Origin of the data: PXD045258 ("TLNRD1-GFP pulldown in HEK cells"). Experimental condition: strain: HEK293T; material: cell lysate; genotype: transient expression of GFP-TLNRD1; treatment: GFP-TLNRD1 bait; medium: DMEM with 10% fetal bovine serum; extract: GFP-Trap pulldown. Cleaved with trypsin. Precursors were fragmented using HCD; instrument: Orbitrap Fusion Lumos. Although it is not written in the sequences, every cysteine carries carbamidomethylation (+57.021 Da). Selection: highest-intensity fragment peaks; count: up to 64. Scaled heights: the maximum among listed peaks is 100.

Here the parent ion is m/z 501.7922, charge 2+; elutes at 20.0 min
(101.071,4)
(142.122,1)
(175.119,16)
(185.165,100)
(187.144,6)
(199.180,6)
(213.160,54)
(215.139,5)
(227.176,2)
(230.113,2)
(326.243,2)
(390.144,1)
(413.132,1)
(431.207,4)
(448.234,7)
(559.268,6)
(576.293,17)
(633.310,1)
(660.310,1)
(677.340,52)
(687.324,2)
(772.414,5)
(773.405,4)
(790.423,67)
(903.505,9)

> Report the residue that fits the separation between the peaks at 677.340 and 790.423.
Gap of 113.083 observed, consistent with residue mass 113.084 for leucine or isoleucine (L/I).

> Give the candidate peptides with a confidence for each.
VLLTQCLR (very high, 99%)

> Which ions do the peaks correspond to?
175.119: y1, 448.234: y3, 576.293: y4, 677.340: y5, 790.423: y6, 903.505: y7, 213.160: b2, 326.243: b3, 431.207: y3-NH3, 559.268: y4-NH3, 660.310: y5-NH3, 772.414: y6-H2O, 185.165: a2, 187.144: LT-CO internal, 199.180: LL-CO internal, 215.139: LT internal, 227.176: LL internal, 230.113: TQ internal, 390.144: TQC internal, 101.071: immonium Q

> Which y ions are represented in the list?
y1, y3, y4, y5, y6 and y7.

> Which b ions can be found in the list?
b2 and b3.

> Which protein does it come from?
Talin rod domain-containing protein 1 (TLNRD1, Q9H1K6), residues 300 to 307.

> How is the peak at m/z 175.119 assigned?
The peak at m/z 175.119 is assigned to y1, which represents the last residue (R), charge 1+.